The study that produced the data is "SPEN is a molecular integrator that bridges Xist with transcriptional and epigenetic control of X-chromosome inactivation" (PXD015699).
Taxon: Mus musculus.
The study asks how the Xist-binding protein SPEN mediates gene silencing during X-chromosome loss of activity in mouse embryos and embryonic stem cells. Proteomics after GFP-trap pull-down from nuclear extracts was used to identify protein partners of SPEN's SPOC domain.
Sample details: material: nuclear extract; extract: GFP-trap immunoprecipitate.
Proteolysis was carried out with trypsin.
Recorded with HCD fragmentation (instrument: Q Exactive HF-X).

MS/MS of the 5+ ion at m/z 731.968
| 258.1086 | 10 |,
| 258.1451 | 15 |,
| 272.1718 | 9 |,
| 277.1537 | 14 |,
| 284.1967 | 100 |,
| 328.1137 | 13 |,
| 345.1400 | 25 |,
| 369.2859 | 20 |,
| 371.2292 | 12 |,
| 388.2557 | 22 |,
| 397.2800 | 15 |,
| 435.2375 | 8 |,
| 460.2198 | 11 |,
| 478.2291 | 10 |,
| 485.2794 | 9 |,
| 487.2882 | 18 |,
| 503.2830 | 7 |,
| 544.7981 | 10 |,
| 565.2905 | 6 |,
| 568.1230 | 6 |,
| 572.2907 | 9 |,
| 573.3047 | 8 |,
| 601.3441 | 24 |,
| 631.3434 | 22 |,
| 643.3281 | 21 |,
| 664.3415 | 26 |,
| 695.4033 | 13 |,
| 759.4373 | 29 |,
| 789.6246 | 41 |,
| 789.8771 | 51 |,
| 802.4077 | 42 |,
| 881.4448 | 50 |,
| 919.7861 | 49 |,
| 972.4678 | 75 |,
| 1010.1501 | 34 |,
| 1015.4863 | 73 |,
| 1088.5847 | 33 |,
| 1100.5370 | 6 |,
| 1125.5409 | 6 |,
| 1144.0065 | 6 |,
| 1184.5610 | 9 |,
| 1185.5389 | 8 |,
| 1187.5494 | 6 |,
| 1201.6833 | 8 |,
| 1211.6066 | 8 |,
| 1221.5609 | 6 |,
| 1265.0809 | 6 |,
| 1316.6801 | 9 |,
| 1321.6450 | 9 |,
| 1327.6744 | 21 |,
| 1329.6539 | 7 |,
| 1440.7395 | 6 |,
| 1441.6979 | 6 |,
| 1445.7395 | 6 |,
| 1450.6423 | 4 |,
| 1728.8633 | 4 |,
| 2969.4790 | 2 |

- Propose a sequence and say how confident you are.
  LGLLSQESADGYSHLREAPADEDIDTLKQDLQK, almost certain

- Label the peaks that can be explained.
  284.20 -> b3; 972.47 -> y26 3+; 1015.49 -> y27 3+; 881.44 -> y23 3+; 919.79 -> y24 3+; 1088.58 -> y9; 759.44 -> y6; 345.14 -> int. SQE; 601.34 -> y10 2+; 631.34 -> y5; 388.26 -> y3; 643.33 -> b18 3+; 369.29 -> a4; 487.29 -> y8 2+; 258.15 -> y2-NH3; 397.28 -> b4; 371.23 -> y3-NH3; 544.80 -> y9 2+; 258.11 -> int. QE; 485.28 -> y4-H2O; 1321.65 -> b13; 1316.68 -> y11; 1211.61 -> y21 2+; 1201.68 -> y10; 503.28 -> y4; 1445.74 -> y12; 1728.86 -> y15
Likely co-fragmented peptide: IYNSIYIGSQDALIAHYPR (3+, m/z 732.05): 272.17 -> y2; 277.15 -> b2; 435.24 -> y3; 478.23 -> b4; 572.29 -> y4; 1327.67 -> y12